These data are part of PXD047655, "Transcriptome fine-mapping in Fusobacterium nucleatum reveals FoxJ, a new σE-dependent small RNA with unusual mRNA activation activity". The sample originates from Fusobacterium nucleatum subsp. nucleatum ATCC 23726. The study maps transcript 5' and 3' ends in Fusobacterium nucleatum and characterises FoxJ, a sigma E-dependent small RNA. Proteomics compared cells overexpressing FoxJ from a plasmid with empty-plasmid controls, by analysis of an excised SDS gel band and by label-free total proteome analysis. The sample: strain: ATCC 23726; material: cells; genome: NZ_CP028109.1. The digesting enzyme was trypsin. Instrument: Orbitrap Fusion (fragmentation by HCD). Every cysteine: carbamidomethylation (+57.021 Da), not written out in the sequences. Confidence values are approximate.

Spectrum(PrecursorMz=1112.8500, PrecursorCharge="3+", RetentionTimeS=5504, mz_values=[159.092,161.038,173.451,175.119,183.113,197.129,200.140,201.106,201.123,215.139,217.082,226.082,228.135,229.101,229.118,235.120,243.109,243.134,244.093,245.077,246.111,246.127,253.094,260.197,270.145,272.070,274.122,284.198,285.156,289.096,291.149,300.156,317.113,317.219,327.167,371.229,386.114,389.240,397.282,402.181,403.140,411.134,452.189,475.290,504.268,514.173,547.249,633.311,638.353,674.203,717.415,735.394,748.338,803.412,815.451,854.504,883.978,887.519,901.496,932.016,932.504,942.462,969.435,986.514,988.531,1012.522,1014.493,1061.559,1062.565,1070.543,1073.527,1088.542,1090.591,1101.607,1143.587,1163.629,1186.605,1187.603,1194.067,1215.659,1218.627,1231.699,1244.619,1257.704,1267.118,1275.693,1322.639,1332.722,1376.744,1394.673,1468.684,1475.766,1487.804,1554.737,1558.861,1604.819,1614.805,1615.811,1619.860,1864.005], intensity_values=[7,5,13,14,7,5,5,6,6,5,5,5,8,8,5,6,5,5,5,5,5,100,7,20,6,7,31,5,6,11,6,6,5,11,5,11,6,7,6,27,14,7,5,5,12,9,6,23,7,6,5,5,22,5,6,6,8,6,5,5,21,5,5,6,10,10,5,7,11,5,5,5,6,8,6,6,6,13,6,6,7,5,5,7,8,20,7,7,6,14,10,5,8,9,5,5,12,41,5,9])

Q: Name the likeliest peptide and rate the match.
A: CIQCNQCSYVCPHAAIRPFLIN[+0.9840]EDELK
Conf.: 0.99

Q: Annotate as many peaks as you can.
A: 260.197 -> y2 | 389.240 -> y3 | 504.268 -> y4 | 633.311 -> y5 | 748.338 -> y6 | 1218.627 -> y10 | 1487.804 -> y12 | 1558.861 -> y13 | 815.451 -> y14^2+ | 883.978 -> y15^2+ | 1864.005 -> y16 | 932.504 -> y16^2+ | 1012.522 -> y17^2+ | 1143.587 -> y19^2+ | 1267.118 -> y21^2+ | 274.122 -> b2 | 402.181 -> b3 | 371.229 -> y3-H2O | 1322.639 -> y22-NH3^2+ | 246.127 -> a2 | 403.140 -> int(QCN) | 411.134 -> int(CSY)

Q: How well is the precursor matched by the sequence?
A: Referenced to the computed m/z of 1112.8471, the error is +2.6 ppm.

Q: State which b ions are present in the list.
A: b2 and b3.

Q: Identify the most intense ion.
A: m/z 246.127 is assigned as a2, that is, the first 2 residues (CI), charge 1+, minus CO.

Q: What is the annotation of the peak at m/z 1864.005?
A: Ion y16 is the peak at m/z 1864.005: the last 16 residues (PHAAIRPFLINEDELK), charge 1+.